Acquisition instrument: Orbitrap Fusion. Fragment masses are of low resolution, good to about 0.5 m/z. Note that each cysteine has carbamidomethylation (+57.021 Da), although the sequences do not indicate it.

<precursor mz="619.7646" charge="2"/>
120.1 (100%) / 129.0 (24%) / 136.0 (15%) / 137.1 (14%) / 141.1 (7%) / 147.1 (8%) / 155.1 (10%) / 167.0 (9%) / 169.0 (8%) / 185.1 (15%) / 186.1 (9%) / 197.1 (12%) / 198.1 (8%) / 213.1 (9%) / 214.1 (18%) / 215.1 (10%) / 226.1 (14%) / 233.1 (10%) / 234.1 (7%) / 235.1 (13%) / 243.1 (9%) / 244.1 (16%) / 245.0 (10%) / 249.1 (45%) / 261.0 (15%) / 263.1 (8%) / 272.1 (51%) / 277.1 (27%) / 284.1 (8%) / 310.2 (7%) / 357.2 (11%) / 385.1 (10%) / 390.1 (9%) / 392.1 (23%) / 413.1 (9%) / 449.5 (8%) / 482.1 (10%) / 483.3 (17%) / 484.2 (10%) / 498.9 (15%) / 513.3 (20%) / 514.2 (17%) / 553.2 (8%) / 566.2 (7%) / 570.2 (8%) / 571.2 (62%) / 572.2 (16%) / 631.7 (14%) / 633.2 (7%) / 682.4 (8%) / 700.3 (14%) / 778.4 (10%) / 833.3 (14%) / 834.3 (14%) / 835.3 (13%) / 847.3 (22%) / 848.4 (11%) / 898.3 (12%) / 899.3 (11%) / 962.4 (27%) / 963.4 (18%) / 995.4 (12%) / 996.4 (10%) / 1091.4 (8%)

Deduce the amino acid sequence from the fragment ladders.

Precursor record: m/z 619.7646 | charge 2+ | neutral mass 1237.515 Da.

From the C-terminus, the y series, with water plus one proton (19.018) as its origin:
y? 185.1: +166.1 = unidentified residues
y? 272.1: +87.0 = S
y? 571.2: +299.1 = maybe L/I + W; order not shown
y? 700.3: +129.1 = E
y? 847.3: +147.0 = F
y? 962.4: +115.1 = D
y? 1091.4: +129.0 = E
Gap between the last y ion and the whole peptide (MH+): 147.1 = F

From a start of one proton (1.007), the b ions read from the N-terminal end:
b2 277.1: +276.1 = maybe E + F, or E + M(+15.99), or L/I + Y; order not shown
b3 392.1: +115.0 = D

That gives FEDFE[299.1 Da]S[166.1 Da]; these steps do not settle the rest.

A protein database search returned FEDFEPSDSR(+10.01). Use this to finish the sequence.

299.1: PSD, 299.112 by calculation
166.1: R(+10.01), 166.109 by calculation
Calculated mass 1237.513 Da; observed 1237.515 Da.

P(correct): 99%
Peak annotations:
y5	571.2
y2	272.1
a2	249.1
b2	277.1
y8	962.4
b3	392.1
y7	847.3
y8 iso1	963.4
y5 iso1	572.2
y1	185.1
y6	700.3
y7 iso1	848.4
y1-H2O	167.0
y9	1091.4
y6-H2O	682.4
y5-H2O	553.2